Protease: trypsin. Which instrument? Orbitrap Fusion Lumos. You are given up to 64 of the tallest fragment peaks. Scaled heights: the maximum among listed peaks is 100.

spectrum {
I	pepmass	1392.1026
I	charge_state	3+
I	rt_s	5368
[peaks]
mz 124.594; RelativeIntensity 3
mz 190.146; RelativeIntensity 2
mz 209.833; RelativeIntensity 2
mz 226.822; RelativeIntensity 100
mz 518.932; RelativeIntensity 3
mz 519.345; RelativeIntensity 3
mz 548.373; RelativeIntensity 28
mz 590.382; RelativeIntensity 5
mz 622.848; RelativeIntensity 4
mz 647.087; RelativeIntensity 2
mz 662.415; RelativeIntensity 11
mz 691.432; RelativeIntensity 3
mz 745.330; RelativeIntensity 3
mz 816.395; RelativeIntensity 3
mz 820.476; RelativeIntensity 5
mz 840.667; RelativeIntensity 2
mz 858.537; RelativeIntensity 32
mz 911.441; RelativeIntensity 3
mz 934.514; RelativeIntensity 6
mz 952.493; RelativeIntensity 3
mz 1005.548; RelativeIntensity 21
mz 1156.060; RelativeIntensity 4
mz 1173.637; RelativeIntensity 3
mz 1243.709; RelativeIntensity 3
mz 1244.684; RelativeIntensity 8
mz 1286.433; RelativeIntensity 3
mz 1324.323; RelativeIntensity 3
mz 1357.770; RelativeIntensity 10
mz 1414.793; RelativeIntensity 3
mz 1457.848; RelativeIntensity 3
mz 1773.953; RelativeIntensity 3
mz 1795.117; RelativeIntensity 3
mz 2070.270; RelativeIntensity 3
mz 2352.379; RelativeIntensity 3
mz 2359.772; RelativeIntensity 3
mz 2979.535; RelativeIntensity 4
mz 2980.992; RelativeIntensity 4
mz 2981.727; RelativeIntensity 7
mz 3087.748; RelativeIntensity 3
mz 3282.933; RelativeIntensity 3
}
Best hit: [TMTpro]-TIATENAPAAIGPYVQGVDLGNM[Oxidation]IITSGQIPVNPK[TMTpro]
ID confidence: 90%
Modified residues: a TMTpro tag on the N-terminus, oxidation on M23 and a TMTpro tag on K35
Mass error: +5.2 ppm
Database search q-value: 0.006
Peak labels: [(519.345, "b2"), (548.373, "y2"), (590.382, "b3"), (662.415, "y3"), (691.432, "b4"), (820.476, "b5"), (858.537, "y5"), (934.514, "b6"), (1005.548, "b7"), (1173.637, "b9"), (1243.709, "y9"), (1244.684, "b10"), (1357.770, "b11"), (1414.793, "b12"), (1457.848, "y11"), (1773.953, "b15")]